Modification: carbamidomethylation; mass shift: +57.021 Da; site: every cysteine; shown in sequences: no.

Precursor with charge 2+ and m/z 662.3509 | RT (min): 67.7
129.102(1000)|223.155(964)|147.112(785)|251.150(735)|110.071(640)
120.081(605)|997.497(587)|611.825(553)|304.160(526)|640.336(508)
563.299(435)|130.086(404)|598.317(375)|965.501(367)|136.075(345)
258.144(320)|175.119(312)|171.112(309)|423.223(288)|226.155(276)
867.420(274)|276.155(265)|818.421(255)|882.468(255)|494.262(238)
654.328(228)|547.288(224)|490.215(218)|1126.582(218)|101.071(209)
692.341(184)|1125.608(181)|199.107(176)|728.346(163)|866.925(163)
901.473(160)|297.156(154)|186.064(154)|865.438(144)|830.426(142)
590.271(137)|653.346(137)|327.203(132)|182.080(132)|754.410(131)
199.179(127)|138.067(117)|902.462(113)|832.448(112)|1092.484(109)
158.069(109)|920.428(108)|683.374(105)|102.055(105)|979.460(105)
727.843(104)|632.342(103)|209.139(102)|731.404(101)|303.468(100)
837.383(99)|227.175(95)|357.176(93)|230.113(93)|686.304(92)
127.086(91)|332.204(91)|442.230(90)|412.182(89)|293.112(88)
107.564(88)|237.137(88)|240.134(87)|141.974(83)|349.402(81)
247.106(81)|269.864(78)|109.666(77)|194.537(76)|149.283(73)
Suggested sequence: TPKDQIFAFEK
How sure: 99%
Also possible: none close
Modifications: none
Molecular formula: C62H94N14O18
Share of listed intensity explained: 41%
Bonds covered: 10 of 10
From protein: Probable dual-specificity RNA methyltransferase RlmN (rlmN, A0ABN3ZBD7)
Protein positions: 317-327
Precursor neutral mass: 1322.687 Da
Order not fixed by the main ion series: none
Fragment matches: 129.102 y1-H2O, 147.112 y1, 120.081 Imm-F, 997.497 y8, 611.825 y10++, 563.299 y9++, 130.086 y1-NH3, 258.144 y2-H2O, 171.112 a2, 423.223 y3, 276.155 y2, 882.468 y7, 494.262 y4, 101.071 Imm-Q, 199.107 b2, 901.473 b8, 865.438 y7-NH3, 653.346 precursor-H2O++, 327.203 b3, 754.410 y6, 683.374 b6, 102.055 Imm-E, 357.176 internal-DQI, 442.230 b4

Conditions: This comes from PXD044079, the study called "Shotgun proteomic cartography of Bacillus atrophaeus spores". The sample derives from Bacillus atrophaeus ATCC 9372. Conditions of this sample: strain: ATCC 9372; material: spores; extract: SDS-PAGE single band, trypsin digest. The digesting enzyme was trypsin. The peptides were measured on Q Exactive HF.